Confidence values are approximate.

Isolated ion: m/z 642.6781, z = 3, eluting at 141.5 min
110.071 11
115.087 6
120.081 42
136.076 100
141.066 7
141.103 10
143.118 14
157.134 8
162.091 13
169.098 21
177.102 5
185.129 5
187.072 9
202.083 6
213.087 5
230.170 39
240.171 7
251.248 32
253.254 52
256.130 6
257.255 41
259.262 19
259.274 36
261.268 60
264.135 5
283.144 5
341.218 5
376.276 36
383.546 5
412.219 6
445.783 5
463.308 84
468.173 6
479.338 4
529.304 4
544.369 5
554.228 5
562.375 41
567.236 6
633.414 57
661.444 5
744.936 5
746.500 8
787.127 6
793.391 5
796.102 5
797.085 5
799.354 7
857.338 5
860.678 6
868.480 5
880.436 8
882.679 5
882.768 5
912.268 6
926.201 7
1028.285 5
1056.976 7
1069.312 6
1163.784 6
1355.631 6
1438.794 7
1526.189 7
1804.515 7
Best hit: ADNSPAVSGFYAIAVSK[TMT6plex]
Est. probability: 0.90
Mods: a TMT 6/10/11-plex tag on K17
Elemental formula: C84[13C]4H137N20[15N]O27
Monoisotopic mass: 1925.0097 Da
Precursor mass error: +1.4 ppm
Explained intensity: 51%
Backbone bonds with an ion: 7 of 16
Protein: Uncharacterized protein (MGAL_10B068679, A0A8B6CG35)
Ion assignments:
ion	m/z
imm(Y)	136.08
y2	463.31
y4	633.41
imm(F)	120.08
y3	562.38
intact tag	230.17
y1	376.28
internal-PA	169.10
internal-PA-CO	141.10
b2	187.07
internal-AI-CO	157.13
y5	746.50
b9	799.35
internal-NS	202.08
internal-PAVSG	412.22
b5-NH3	468.17
internal-SPA	256.13
y3-H2O	544.37
internal-AI	185.13

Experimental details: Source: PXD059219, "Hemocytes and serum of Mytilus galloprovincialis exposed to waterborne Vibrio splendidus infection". The origin of the sample is Mytilus galloprovincialis. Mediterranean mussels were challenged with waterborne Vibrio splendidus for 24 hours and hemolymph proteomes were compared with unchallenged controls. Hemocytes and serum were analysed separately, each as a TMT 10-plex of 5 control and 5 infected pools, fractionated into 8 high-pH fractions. Sample conditions: run type: fraction series; material: hemocytes; tmt mix: 5 control and 5 Vibrio splendidus infected pools; fraction: high pH fraction 5. The digesting enzyme was trypsin. Source instrument: LTQ Orbitrap Elite.